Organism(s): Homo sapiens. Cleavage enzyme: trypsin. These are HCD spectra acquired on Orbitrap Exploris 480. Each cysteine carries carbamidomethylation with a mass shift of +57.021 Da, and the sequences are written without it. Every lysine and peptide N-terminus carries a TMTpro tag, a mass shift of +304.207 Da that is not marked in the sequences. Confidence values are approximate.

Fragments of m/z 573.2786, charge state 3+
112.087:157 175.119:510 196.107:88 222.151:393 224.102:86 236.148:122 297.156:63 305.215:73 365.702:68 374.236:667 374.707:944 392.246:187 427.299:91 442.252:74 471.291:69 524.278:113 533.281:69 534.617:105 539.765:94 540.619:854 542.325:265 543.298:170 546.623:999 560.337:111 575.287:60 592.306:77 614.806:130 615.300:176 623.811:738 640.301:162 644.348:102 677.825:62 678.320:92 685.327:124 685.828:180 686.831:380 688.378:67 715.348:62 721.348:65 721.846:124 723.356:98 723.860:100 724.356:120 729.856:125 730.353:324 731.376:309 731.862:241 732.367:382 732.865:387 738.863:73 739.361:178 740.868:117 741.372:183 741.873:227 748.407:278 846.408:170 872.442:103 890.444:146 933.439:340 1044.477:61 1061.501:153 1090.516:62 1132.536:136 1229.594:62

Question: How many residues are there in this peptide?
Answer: 12 residues in total.

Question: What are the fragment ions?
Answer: 374.707 (y6(2+)), 540.619 (p-H3PO4(3+)), 623.811 (y11(2+)), 175.119 (y1), 933.439 (y8-NH3), 731.376 (y6-NH3), 748.407 (y6), 542.325 (b3-H3PO4), 615.300 (y11-NH3(2+)), 543.298 (y4-NH3), 846.408 (y7-NH3), 640.301 (b3), 112.087 (imm(R-NH3)), 1061.501 (y9-NH3), 1132.536 (y10-NH3), 614.806 (y11-H2O(2+)), 872.442 (b6-H3PO4), 644.348 (y5-NH3), 539.765 (y9(2+)), 442.252 (y3-NH3), 305.215 (whole tag), 471.291 (b2-H3PO4), 365.702 (y6-H2O(2+)), 297.156 (int(PAQ)), 1229.594 (y11-NH3), 575.287 (y10(2+))

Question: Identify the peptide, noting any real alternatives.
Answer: S(+79.97)PAQSDSTTQRR - 99%

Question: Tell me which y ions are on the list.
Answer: y1, y6, y9, y10 and y11.

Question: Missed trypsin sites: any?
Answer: missed=1; after R11.

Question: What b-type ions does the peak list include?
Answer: b3.